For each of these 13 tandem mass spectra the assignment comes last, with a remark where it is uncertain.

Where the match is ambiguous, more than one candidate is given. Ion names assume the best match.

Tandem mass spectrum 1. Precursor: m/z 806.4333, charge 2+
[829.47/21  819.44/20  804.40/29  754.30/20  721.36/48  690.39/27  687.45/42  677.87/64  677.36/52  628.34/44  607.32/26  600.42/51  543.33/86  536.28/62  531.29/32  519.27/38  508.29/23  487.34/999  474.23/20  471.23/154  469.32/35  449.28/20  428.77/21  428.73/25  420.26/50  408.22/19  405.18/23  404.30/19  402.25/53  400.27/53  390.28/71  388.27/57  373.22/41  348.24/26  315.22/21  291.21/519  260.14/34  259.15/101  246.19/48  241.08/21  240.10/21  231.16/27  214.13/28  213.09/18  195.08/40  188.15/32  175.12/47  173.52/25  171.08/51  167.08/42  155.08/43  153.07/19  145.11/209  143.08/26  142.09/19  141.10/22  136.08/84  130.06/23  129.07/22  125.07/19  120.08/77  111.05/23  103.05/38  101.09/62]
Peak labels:
291.21 → y1+
390.28 → y2+
487.34 → y3+
600.42 → y4+
687.45 → y5+
677.36 → y11++
259.15 → b1+
471.23 → b3+
469.32 → y3-H2O+
231.16 → a1+
213.09 → int(PN[Deamidated])
120.08 → imm F
136.08 → imm Y
145.11 → tag ion
Rank 1: [iTRAQ4plex]-NPN[Deamidated]GYSFSIPVK[iTRAQ4plex]
Probability: 0.90
Alternatives: none

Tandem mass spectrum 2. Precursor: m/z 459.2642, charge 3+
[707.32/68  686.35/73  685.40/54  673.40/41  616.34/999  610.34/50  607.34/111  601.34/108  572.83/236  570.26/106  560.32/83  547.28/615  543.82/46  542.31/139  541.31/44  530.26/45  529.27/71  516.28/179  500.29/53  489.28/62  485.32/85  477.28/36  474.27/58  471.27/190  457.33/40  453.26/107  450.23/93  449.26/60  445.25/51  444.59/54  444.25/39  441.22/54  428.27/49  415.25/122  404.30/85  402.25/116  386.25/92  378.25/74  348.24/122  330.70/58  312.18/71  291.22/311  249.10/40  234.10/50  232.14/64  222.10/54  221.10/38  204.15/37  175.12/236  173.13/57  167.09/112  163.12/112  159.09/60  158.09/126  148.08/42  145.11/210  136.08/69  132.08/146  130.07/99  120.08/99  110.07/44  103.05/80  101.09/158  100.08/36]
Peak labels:
175.12 → y1+
450.23 → y4+
547.28 → y5+
444.25 → y8++
516.28 → y10++
572.83 → y11++
232.14 → b1+
402.25 → b3+
489.28 → b4+
560.32 → b5+
673.40 → b6+
415.25 → b7++
601.34 → b11++
158.09 → y1-NH3+
529.27 → y5-H2O+
530.26 → y5-NH3+
686.35 → y6-NH3+
471.27 → b4-H2O+
542.31 → b5-H2O+
204.15 → a1+
453.26 → prec-H2O+++
145.11 → tag ion
Rank 1: [iTRAQ4plex]-SLGSALRPSTSR
Probability: 0.99
Alternatives: none
Cleavage: one end was not made by the enzyme

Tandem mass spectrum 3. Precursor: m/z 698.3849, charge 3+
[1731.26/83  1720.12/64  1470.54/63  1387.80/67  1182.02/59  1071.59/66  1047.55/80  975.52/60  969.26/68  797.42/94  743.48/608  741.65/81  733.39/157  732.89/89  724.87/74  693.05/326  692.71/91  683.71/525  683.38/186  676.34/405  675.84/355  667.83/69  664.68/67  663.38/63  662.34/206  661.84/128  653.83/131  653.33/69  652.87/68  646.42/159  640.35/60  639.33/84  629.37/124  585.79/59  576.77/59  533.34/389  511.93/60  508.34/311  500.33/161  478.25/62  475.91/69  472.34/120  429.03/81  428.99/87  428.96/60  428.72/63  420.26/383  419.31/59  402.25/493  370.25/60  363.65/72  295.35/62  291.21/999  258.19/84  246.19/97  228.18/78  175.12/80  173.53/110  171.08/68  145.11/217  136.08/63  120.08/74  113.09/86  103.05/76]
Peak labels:
291.21 → y1+
420.26 → y2+
533.34 → y3+
646.42 → y4+
743.48 → y5+
508.34 → y6++
652.87 → y8++
732.89 → y9++
797.42 → y10++
258.19 → b1+
675.84 → b7++
402.25 → y2-H2O+
692.71 → prec-NH3+++
370.25 → int(K[iTRAQ4plex]P)
145.11 → tag ion
676.34 → b7++ 13C
733.39 → y9++ 13C
Rank 1: [iTRAQ4plex]-LK[Glutaryl]EC[Carbamidomethyl]C[Carbamidomethyl]EK[iTRAQ4plex]PLLEK[iTRAQ4plex]
Probability: 0.90
Alternatives: none

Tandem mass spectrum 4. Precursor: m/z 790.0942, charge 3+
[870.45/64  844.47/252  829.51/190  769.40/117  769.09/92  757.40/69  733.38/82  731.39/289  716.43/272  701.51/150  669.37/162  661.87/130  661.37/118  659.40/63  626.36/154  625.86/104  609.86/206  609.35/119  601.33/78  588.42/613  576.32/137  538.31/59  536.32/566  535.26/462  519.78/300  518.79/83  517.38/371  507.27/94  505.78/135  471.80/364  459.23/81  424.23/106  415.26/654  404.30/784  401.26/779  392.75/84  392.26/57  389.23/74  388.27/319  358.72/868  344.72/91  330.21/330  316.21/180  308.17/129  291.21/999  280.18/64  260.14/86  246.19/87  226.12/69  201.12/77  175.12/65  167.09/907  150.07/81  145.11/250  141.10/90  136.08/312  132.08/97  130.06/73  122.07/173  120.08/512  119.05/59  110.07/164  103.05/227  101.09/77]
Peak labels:
175.12 → y1+
260.14 → b1+
535.26 → b3+
731.39 → b5+
844.47 → b6+
519.78 → b7++
576.32 → b8++
625.86 → b9++
661.37 → b10++
459.23 → y5-CH4SO+
669.37 → y7-CH4SO+
870.45 → y9-CH4SO+
507.27 → a3+
110.07 → imm H
120.08 → imm F
145.11 → tag ion
626.36 → b9++ 13C
661.87 → b10++ 13C
Rank 1: [iTRAQ4plex]-DFQPVLH[Carbamidomethyl]LVALNSPLSGGM[Oxidation]R
Probability: 0.65
Alternatives: [iTRAQ4plex]-DFQPVLH[Carbamidomethyl]LVALNSP[Oxidation]LSGGMR (0.20)

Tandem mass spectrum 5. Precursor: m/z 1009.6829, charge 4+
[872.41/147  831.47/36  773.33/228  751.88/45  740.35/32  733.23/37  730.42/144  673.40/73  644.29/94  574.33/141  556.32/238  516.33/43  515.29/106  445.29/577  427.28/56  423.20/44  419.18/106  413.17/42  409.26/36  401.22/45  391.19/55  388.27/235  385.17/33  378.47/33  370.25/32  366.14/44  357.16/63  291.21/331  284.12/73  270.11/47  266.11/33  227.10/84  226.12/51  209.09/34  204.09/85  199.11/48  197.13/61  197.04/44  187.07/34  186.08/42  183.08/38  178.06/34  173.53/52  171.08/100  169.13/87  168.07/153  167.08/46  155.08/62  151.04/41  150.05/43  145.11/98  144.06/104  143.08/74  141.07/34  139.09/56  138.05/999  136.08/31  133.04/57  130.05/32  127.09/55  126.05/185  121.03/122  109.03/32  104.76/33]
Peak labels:
291.21 → y1+
388.27 → y2+
445.29 → y3+
574.33 → y4+
673.40 → y5+
730.42 → y6+
831.47 → y7+
751.88 → y13++
419.18 → b2+
644.29 → b5+
773.33 → b6+
872.41 → b7+
370.25 → y2-H2O+
427.28 → y3-H2O+
556.32 → y4-H2O+
391.19 → a2+
226.12 → int(PGA)
266.11 → int(PEG-H2O)
270.11 → int(PDG)
284.12 → int(PEG)
357.16 → int(C[Carbamidomethyl]PV)
413.17 → int(PEGE)
733.23 → int(PEGEC[Carbamidomethyl]C[Carbamidomethyl])
133.04 → imm C(cam)
145.11 → tag ion
Rank 1: [iTRAQ4plex]-NC[Carbamidomethyl]PGAEVPEGEC[Carbamidomethyl]C[Carbamidomethyl]PVC[Carbamidomethyl]PDGSESPTDQETTGVEGPK[iTRAQ4plex] via the M+1 peak
Probability: 0.85
Alternatives: none

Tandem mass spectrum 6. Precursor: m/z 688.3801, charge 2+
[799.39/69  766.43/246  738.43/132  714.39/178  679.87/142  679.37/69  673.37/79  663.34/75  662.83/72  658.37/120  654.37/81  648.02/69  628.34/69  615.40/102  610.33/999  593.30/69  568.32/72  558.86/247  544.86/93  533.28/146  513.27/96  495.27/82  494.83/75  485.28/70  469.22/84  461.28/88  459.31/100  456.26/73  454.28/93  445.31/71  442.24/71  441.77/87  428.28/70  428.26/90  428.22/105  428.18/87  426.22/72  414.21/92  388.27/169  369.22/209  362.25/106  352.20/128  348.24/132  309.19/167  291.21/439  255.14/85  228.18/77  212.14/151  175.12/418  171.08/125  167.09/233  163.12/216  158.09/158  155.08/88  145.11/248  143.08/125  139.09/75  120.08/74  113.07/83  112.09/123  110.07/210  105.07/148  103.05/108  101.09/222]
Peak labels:
175.12 → y1+
369.22 → y3+
456.26 → y4+
513.27 → y5+
610.33 → y6+
441.77 → y7++
766.43 → b3+
158.09 → y1-NH3+
255.14 → y2-NH3+
352.20 → y3-NH3+
495.27 → y5-H2O+
738.43 → a3+
679.37 → prec-H2O++
679.87 → prec-NH3++
112.09 → imm R-NH3
145.11 → tag ion
Rank 1: [iTRAQ4plex]-YE[Carbamidomethyl]K[iTRAQ4plex]PGSPPR
Probability: 0.75
Alternatives: none

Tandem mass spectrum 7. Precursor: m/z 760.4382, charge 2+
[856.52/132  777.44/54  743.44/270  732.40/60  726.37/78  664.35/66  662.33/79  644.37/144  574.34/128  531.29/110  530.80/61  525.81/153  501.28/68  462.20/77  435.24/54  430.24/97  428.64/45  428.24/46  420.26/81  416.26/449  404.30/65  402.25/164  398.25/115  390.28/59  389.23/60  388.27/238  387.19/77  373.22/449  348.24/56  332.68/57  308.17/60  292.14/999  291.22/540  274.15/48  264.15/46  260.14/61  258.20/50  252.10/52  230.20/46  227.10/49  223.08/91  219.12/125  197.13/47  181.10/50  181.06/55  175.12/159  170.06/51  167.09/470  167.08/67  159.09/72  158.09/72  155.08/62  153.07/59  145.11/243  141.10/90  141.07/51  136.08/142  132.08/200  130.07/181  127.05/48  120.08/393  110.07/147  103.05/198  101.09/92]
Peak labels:
175.12 → y1+
416.26 → y3+
531.29 → y4+
644.37 → y5+
743.44 → y6+
856.52 → y7+
525.81 → y8++
574.34 → y9++
258.20 → b1+
373.22 → b2+
664.35 → b4+
777.44 → b5+
158.09 → y1-NH3+
398.25 → y3-H2O+
230.20 → a1+
732.40 → int(PH[Carbamidomethyl]LVLD)
110.07 → imm H
145.11 → tag ion
Rank 1: [iTRAQ4plex]-LDPH[Carbamidomethyl]LVLDQLR
Probability: 0.75
Alternatives: none

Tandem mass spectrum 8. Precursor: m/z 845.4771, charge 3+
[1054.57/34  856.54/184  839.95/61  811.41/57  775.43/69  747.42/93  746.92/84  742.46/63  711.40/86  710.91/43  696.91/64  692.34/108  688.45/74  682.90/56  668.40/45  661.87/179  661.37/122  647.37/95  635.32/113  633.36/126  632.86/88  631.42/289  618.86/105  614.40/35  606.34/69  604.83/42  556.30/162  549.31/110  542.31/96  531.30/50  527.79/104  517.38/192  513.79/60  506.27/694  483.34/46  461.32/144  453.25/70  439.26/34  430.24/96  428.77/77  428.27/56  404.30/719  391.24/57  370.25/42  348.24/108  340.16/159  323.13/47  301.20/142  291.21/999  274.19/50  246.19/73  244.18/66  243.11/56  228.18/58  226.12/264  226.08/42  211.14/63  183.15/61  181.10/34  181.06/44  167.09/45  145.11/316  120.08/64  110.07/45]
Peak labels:
291.21 → y1+
404.30 → y2+
517.38 → y3+
631.42 → y4+
856.54 → y6+
428.77 → y6++
244.18 → b1+
391.24 → b2+
506.27 → b3+
692.34 → b4+
556.30 → b6++
604.83 → b7++
661.37 → b8++
710.91 → b9++
775.43 → b10++
839.95 → b11++
274.19 → y1-NH3+
614.40 → y4-NH3+
742.46 → y5-NH3+
183.15 → int(PL-CO)
211.14 → int(PL)
226.12 → int(PQ)
243.11 → int(QN)
340.16 → int(PQN)
370.25 → int(K[iTRAQ4plex]P)
439.26 → int(PLVE)
453.25 → int(PQNL)
483.34 → int(K[iTRAQ4plex]PL)
606.34 → int(E[Carbamidomethyl]FK[iTRAQ4plex])
120.08 → imm F
145.11 → tag ion
661.87 → b8++ 13C
Rank 1: [iTRAQ4plex]-VFDE[Carbamidomethyl]FK[iTRAQ4plex]PLVEEPQNLIK[iTRAQ4plex]
Probability: 0.70
Alternatives: none

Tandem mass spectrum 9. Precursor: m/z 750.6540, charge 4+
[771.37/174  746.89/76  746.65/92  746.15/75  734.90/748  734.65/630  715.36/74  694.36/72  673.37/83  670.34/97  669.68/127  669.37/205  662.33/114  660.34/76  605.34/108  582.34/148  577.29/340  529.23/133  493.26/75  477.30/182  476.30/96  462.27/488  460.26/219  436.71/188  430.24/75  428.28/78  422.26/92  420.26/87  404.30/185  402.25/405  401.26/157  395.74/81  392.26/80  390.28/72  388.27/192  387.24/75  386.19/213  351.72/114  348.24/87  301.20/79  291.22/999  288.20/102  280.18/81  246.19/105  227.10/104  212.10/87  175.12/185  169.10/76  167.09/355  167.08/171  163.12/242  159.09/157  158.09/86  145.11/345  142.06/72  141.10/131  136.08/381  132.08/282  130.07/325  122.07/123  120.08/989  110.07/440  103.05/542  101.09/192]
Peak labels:
175.12 → y1+
288.20 → y2+
462.27 → y4+
577.29 → y5+
771.37 → y6+
386.19 → y6++
436.71 → y7++
493.26 → y8++
694.36 → y16+++
395.74 → b4++
460.26 → b5++
158.09 → y1-NH3+
734.65 → prec-CH4SO++++
746.15 → prec-H2O++++
110.07 → imm H
136.08 → imm Y
145.11 → tag ion
734.90 → prec-CH4SO++++ 13C
Rank 1: [iTRAQ4plex]-K[iTRAQ4plex]MLEEIM[Oxidation]K[iTRAQ4plex]YEASILTH[Carbamidomethyl]DSSIR
Probability: 0.40
Alternatives: none

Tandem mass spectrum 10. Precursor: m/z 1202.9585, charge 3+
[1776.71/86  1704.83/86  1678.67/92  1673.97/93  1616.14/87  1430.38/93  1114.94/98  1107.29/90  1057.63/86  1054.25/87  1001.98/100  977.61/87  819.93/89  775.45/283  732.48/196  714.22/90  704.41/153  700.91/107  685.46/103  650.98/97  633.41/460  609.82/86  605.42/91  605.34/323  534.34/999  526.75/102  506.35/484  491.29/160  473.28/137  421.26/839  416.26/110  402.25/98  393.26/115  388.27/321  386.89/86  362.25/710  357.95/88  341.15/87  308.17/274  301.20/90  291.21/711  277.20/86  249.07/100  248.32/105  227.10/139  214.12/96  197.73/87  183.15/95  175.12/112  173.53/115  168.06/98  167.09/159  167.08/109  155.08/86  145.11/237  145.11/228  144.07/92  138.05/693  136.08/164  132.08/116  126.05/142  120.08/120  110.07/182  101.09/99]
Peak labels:
291.21 → y1+
362.25 → y2+
491.29 → y3+
605.34 → y4+
704.41 → y5+
775.45 → y6+
308.17 → b1+
421.26 → b2+
534.34 → b3+
633.41 → b4+
732.48 → b5+
473.28 → y3-H2O+
393.26 → a2+
506.35 → a3+
605.42 → a4+
214.12 → int(VN)
227.10 → int(EP)
402.25 → int(K[iTRAQ4plex]E)
110.07 → imm H
136.08 → imm Y
145.11 → tag ion
Rank 1: [iTRAQ4plex]-YLIVVTDGHPLEGYK[iTRAQ4plex]EPC[Carbamidomethyl]GGLEDAVNEAK[iTRAQ4plex] via the M+1 peak
Probability: 0.90
Alternatives: none

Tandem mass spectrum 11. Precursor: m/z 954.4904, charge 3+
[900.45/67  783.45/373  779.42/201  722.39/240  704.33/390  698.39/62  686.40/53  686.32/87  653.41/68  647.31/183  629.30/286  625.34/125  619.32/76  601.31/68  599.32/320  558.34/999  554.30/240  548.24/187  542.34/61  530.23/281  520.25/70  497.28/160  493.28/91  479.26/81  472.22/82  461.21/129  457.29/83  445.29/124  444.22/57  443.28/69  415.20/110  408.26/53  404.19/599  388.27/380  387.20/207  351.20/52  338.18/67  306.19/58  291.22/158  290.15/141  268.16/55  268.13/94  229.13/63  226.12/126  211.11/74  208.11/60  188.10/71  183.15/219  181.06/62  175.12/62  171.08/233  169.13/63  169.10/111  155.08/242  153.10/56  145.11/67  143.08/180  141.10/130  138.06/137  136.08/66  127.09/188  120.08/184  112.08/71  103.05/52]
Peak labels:
291.22 → y1+
388.27 → y2+
445.29 → y3+
558.34 → y4+
686.40 → y6+
783.45 → y7+
599.32 → y11++
404.19 → b3+
461.21 → b4+
548.24 → b5+
647.31 → b6+
704.33 → b7+
900.45 → b9+
619.32 → y12-NH3++
530.23 → b5-H2O+
629.30 → b6-H2O+
686.32 → b7-H2O+
520.25 → a5+
127.09 → int(GP-CO)
141.10 → int(PA-CO)
143.08 → int(P[Oxidation]G-CO)
155.08 → int(GP)
169.10 → int(PA)
171.08 → int(P[Oxidation]G)
211.11 → int(PP[Oxidation])
226.12 → int(GPA)
268.13 → int(GPP[Oxidation])
268.16 → int(GPI)
351.20 → int(PVGP)
415.20 → int(PP[Oxidation]GF)
479.26 → int(PVGPAG)
493.28 → int(PAGPIG)
120.08 → imm F
145.11 → tag ion
Rank 1: [iTRAQ4plex]-GSDGSVGPVGPAGPIGSAGPP[Oxidation]GFPGAP[Oxidation]GPK[iTRAQ4plex]
Probability: 0.35
Alternatives: none

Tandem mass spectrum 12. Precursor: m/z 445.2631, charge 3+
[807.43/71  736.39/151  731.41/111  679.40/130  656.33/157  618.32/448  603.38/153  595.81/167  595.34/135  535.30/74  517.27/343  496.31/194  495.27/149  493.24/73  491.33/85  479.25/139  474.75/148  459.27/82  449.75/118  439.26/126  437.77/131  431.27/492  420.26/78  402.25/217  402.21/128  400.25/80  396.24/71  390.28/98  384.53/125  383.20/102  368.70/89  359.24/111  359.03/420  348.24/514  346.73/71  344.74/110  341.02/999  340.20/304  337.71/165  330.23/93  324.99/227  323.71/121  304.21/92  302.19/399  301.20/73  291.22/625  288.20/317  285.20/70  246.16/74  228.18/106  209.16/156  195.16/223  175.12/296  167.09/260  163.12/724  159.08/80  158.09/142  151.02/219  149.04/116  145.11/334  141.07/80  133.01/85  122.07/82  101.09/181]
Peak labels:
175.12 → y1+
517.27 → y4+
618.32 → y5+
731.41 → y6+
603.38 → b3+
302.19 → b3++
437.77 → b6++
158.09 → y1-NH3+
400.25 → b5-H2O++
439.26 → prec-H2O+++
145.11 → tag ion
Rank 1: [iTRAQ4plex]-K[iTRAQ4plex]GEITGE[Carbamidomethyl]VR
Probability: 0.30
Alternatives: [iTRAQ4plex]-K[iTRAQ4plex]GELTGE[Carbamidomethyl]VR (0.30)

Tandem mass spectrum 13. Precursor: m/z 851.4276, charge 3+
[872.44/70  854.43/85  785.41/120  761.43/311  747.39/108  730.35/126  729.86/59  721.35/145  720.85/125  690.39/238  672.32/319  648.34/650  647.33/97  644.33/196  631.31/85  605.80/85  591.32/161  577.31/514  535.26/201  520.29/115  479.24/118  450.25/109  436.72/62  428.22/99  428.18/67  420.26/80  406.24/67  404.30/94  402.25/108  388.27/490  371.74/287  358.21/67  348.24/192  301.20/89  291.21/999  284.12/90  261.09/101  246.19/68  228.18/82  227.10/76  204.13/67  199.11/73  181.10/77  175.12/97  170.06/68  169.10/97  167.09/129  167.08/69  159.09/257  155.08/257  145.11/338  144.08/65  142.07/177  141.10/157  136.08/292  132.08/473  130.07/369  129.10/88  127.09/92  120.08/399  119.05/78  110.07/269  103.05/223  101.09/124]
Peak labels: -
Rank 1: no reliable match

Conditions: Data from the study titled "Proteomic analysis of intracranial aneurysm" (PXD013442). Sample: Homo sapiens. Recorded for this sample: material: brain vessel tissue; groups in itraq mix: control and three intracranial aneurysm subgroups (pooled). Digestion was done with trypsin. Instrument: LTQ Orbitrap, HCD.